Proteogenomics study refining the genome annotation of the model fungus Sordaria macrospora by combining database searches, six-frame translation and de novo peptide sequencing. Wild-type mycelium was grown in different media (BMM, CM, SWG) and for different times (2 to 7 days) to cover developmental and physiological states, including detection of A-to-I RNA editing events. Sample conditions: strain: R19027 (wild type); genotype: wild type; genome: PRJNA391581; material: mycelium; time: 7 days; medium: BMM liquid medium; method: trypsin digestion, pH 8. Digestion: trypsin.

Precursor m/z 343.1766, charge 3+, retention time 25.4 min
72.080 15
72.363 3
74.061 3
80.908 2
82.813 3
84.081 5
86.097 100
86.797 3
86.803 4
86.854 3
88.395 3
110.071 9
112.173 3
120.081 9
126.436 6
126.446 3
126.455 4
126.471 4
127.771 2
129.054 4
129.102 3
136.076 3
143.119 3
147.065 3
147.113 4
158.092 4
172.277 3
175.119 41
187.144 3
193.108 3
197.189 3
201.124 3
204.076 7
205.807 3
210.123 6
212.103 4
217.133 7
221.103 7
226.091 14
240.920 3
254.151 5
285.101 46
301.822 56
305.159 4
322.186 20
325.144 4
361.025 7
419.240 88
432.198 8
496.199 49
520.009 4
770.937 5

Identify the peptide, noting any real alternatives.
#1 HM[Oxidation]PNIPFR, probability 99%

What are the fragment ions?
- 86.10: immonium L/I
- 110.07: immonium H
- 120.08: immonium F
- 158.09: y1-NH3
- 175.12: y1
- 210.12: y3^2+
- 212.10: internal PN
- 221.10: b2-CH4SO
- 285.10: b2
- 305.16: y2-NH3
- 322.19: y2
- 419.24: y3
- 432.20: b4-CH4SO
- 496.20: b4

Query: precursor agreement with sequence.
Taking 343.1762 as the calculated m/z, the error equals +1.0 ppm.